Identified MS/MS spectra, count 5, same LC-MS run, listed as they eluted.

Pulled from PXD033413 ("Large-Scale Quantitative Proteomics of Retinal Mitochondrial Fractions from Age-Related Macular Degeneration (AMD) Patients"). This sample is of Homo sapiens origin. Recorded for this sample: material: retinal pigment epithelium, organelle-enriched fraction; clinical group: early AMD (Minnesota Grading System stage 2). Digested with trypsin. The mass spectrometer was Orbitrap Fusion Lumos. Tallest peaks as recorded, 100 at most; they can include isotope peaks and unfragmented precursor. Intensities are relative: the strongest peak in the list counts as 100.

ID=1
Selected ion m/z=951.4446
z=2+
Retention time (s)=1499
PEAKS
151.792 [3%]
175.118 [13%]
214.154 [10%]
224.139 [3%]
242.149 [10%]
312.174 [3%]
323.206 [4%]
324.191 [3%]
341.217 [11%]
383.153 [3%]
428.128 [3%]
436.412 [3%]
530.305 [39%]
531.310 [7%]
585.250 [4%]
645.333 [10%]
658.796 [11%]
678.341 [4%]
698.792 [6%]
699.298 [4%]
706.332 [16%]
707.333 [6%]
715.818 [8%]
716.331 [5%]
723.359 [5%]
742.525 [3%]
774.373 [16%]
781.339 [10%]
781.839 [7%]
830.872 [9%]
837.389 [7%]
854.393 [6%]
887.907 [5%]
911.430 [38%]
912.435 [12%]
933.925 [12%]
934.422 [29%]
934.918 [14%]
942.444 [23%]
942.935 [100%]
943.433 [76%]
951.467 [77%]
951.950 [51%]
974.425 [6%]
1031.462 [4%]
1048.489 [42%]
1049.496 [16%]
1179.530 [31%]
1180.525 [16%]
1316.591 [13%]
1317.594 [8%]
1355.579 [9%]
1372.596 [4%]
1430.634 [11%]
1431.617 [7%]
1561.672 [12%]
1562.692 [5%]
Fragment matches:
* 175.12 = y1 +R
* 530.31 = y4 +QQV
* 645.33 = y5 +D
* 774.37 = y6 +E
* 911.43 = y7 +H
* 1048.49 = y8 +H
* 1179.53 = y9 +M
* 1316.59 = y10 +H
* 658.80 = y10 2+
* 1430.63 = y11 +N
* 715.82 = y11 2+
* 1561.67 = y12 +M
* 781.34 = y12 2+
* 830.87 = y13 2+ +V
* 242.15 = b2 +QL
* 341.22 = b3 +V
* 723.36 = b6 +MNH
* 854.39 = b7 +M
* 1372.60 = b11
* 1031.46 = y8-NH3
* 224.14 = b2-H2O
* 323.21 = b3-H2O
* 324.19 = b3-NH3
* 706.33 = b6-NH3
* 974.43 = b8-NH3
* 214.15 = a2
* 942.44 = p-H2O 2+
* 942.94 = p-NH3 2+
* 531.31 = y4 isotope
* 707.33 = b6-NH3 isotope
* 781.84 = y12 2+ isotope
* 912.44 = y7 isotope
* 943.43 = p-NH3 2+ isotope
* 1049.50 = y8 isotope
* 1180.53 = y9 isotope
* 1317.59 = y10 isotope
Putative IDs:
1) QLVMNHMHHEDQQVR | firm, 99%
Mods: none
Calculated mass: 1900.8785 Da
Cleavages seen: 11 of 14
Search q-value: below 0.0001

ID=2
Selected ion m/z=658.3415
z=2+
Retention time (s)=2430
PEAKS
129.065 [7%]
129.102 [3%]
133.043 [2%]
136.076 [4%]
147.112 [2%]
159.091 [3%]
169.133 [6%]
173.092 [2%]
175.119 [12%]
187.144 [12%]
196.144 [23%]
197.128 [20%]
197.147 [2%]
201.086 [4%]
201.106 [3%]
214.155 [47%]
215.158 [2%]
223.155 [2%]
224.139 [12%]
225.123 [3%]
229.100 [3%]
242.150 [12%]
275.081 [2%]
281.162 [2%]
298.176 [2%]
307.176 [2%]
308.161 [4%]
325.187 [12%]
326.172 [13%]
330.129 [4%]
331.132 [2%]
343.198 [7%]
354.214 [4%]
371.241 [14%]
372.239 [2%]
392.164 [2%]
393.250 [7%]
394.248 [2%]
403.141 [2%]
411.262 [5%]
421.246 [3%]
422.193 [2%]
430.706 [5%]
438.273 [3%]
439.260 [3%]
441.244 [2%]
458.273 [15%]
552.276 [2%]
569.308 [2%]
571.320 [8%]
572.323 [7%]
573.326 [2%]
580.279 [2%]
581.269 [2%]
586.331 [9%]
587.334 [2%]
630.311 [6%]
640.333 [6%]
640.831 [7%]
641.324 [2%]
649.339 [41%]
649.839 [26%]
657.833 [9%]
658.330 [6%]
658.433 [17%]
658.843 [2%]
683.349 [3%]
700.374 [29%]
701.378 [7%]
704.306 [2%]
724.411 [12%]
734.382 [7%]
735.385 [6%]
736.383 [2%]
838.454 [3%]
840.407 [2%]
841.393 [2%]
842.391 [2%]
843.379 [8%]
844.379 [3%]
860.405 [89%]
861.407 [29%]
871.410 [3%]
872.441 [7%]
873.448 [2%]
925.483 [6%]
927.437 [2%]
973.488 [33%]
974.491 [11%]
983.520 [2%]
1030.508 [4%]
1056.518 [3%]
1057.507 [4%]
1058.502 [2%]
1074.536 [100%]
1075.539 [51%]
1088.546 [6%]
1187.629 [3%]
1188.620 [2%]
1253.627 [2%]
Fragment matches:
* 175.12 = y1 +R
* 371.24 = y3 +PV
* 458.27 = y4 +S
* 586.33 = y5 +Q
* 700.37 = y6 +N
* 860.41 = y7 +C(+57.02)
* 430.71 = y7 2+
* 973.49 = y8 +I
* 1074.54 = y9 +T
* 1187.63 = y10 +I
* 242.15 = b2 +QI
* 343.20 = b3 +T
* 354.21 = y3-NH3
* 441.24 = y4-NH3
* 569.31 = y5-NH3
* 683.35 = y6-NH3
* 842.39 = y7-H2O
* 843.38 = y7-NH3
* 422.19 = y7-NH3 2+
* 1056.52 = y9-H2O
* 1057.51 = y9-NH3
* 224.14 = b2-H2O
* 225.12 = b2-NH3
* 325.19 = b3-H2O
* 326.17 = b3-NH3
* 438.27 = b4-H2O
* 439.26 = b4-NH3
* 840.41 = b7-H2O
* 841.39 = b7-NH3
* 927.44 = b8-H2O
* 214.16 = a2
* 649.34 = p-H2O 2+
* 169.13 = internal-PV-CO
* 197.13 = internal-PV
* 275.08 = internal-C(+57.02)N
* 403.14 = internal-C(+57.02)NQ
* 133.04 = Imm-C(cam)
* 215.16 = a2 isotope
* 587.33 = y5 isotope
* 649.84 = p-H2O 2+ isotope
* 701.38 = y6 isotope
* 844.38 = y7-NH3 isotope
* 861.41 = y7 isotope
* 974.49 = y8 isotope
* 1058.50 = y9-NH3 isotope
* 1075.54 = y9 isotope
Putative IDs:
1) QITIC(+57.02)NQSPVR | firm, 99%
Mods: carbamidomethylation on C5
Calculated mass: 1314.6714 Da
Cleavages seen: 9 of 10
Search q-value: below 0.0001

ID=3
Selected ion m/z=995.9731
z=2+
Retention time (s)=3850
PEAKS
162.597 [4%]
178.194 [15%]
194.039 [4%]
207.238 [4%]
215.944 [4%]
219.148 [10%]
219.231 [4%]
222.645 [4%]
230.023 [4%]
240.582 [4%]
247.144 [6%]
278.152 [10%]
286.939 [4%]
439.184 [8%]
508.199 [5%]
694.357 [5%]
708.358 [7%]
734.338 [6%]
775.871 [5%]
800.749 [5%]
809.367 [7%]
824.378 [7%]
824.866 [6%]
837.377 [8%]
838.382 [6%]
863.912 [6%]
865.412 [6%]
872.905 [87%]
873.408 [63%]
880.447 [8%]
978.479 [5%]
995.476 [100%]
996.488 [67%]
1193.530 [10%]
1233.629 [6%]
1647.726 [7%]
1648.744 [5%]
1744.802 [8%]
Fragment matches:
* 278.15 = y2 +MK
* 508.20 = y4 +DD
* 837.38 = y7 +SNK
* 1193.53 = y10 +EQV
* 824.38 = y14 2+
* 1744.80 = y15 +P
* 872.91 = y15 2+
* 247.14 = b2 +VF
* 219.15 = a2
* 439.18 = internal-PPDE
* 838.38 = y7 isotope
* 873.41 = y15 2+ isotope
Putative IDs:
1) VFPPDEIEQVSNKDDMK | good, 90%
Mods: none
Calculated mass: 1989.9354 Da
Cleavages seen: 6 of 16
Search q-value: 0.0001

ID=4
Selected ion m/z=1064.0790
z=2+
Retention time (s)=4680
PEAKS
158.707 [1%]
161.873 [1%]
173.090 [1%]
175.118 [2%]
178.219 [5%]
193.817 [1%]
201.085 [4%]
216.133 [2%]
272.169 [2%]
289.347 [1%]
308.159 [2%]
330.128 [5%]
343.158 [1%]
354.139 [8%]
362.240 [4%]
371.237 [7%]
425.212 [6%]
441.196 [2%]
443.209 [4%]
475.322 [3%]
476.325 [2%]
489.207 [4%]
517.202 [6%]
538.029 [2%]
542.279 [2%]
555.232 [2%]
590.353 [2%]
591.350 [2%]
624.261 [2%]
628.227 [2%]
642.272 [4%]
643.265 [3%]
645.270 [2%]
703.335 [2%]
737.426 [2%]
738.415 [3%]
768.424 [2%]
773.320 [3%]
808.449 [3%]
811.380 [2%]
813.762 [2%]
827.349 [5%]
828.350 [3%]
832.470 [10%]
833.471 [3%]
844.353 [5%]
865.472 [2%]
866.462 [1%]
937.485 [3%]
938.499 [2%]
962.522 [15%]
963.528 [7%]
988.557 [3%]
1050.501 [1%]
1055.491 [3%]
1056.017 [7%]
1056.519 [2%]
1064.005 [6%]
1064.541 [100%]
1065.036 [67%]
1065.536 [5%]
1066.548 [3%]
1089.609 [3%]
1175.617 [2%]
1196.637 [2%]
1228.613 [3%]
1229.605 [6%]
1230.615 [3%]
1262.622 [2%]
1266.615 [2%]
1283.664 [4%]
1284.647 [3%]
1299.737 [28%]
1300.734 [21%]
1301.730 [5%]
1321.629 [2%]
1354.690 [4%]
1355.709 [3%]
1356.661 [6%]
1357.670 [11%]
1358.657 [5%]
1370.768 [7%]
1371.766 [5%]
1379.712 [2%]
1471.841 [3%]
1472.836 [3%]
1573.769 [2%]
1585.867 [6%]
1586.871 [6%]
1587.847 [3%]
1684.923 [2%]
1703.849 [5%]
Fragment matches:
* 175.12 = y1 +R
* 371.24 = y3 +PV
* 832.47 = y7
* 988.56 = y9 +GV
* 1089.61 = y10 +T
* 1299.74 = y12 +PL
* 1370.77 = y13 +A
* 1471.84 = y14 +T
* 1585.87 = y15 +N
* 1684.92 = y16 +V
* 201.09 = b2 +AE
* 330.13 = b3 +E
* 443.21 = b4 +L
* 542.28 = b5 +V
* 811.38 = b8-NH3
* 173.09 = a2
* 833.47 = y7 isotope
* 1300.73 = y12 isotope
* 1301.73 = y12 2nd isotope
* 1371.77 = y13 isotope
* 1472.84 = y14 isotope
* 1586.87 = y15 isotope
Putative IDs:
1) AEELVNTAPLTGVPQHVPVR | firm, 99%
Mods: none
Calculated mass: 2126.1484 Da
Cleavages seen: 12 of 19
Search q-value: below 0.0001

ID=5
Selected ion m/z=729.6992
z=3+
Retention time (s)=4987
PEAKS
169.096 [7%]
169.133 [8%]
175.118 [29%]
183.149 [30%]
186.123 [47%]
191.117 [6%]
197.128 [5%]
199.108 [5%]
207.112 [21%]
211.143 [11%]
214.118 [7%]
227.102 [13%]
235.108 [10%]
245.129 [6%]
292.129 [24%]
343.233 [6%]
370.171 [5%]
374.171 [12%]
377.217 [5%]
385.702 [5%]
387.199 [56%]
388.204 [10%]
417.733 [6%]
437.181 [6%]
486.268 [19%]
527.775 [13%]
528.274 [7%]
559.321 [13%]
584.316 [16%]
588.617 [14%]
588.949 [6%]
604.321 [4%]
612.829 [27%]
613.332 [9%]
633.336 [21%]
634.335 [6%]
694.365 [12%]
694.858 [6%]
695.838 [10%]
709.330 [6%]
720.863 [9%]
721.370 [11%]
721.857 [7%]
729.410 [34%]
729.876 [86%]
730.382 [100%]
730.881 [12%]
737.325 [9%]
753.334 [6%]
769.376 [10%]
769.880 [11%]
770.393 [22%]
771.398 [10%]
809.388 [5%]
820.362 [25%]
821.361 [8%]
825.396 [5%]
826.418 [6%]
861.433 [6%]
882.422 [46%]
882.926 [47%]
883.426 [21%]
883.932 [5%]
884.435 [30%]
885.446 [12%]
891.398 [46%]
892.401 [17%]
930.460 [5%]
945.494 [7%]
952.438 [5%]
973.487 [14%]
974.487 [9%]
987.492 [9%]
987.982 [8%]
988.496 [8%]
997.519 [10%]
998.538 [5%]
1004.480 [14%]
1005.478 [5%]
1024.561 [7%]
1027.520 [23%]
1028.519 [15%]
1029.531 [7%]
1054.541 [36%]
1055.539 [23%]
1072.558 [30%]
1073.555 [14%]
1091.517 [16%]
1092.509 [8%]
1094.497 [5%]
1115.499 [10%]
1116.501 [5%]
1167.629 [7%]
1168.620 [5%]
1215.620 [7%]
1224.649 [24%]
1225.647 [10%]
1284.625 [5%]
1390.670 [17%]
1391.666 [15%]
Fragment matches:
* 930.46 = y7
* 1027.52 = y8 +P
* 1390.67 = y11 +PEH
* 695.84 = y11 2+
* 769.38 = y12 2+ +F
* 882.42 = y14 2+ +PE
* 987.49 = y16 2+ +PL
* 214.12 = b2 +NV
* 186.12 = a2
* 769.88 = y12 2+ isotope
* 882.93 = y14 2+ isotope
* 883.43 = y14 2+ 2nd isotope
* 883.93 = y14 2+ 3rd isotope
* 1028.52 = y8 isotope
* 1029.53 = y8 2nd isotope
* 1391.67 = y11 isotope
Putative IDs:
1) NVPLPEFPEHPFQEEHLK | good, 90%
Mods: none
Calculated mass: 2186.0797 Da
Cleavages seen: 6 of 17
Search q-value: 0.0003